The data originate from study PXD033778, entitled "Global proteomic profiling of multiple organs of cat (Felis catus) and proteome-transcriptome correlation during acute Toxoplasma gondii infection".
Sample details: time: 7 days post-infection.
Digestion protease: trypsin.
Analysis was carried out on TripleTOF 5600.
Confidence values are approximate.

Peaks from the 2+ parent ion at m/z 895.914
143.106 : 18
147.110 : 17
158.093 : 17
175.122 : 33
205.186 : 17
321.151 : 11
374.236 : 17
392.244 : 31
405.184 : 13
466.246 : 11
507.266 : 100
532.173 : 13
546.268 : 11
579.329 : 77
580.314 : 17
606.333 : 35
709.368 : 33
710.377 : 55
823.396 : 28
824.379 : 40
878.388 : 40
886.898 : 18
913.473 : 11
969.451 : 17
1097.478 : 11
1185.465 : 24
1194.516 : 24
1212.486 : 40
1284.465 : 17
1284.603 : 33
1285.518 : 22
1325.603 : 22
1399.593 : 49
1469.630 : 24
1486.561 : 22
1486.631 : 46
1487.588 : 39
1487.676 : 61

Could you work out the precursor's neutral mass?
The expression (m/z − 1.00728) × 2 evaluates to 1789.813 Da.

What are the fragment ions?
175.12 y1+ +R | 466.25 y3+ +QY | 579.33 y4+ +L | 823.40 y6+ +ED | 1185.47 y9+ +C(cam)SD | 1399.59 y11+ +DV | 392.24 b1+ +(itraq8)-S | 507.27 b2+ +D | 606.33 b3+ +V | 1097.48 b7+ | 1212.49 b8+ +D | 1325.60 b9+ +L | 158.09 y1-NH3+ | 321.15 y2-NH3+ | 886.90 prec-H2O++

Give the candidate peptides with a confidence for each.
- (itraq8)-SDVC(cam)SDEDLQYR	99%

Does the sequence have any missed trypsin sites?
It has none.

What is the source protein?
enoyl-CoA hydratase (HADHA, A0ABI7XMS2), residues 665 to 676.

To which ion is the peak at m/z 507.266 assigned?
That's b2+ at m/z 507.266, in other words the first 2 residues (SD), charge 1+.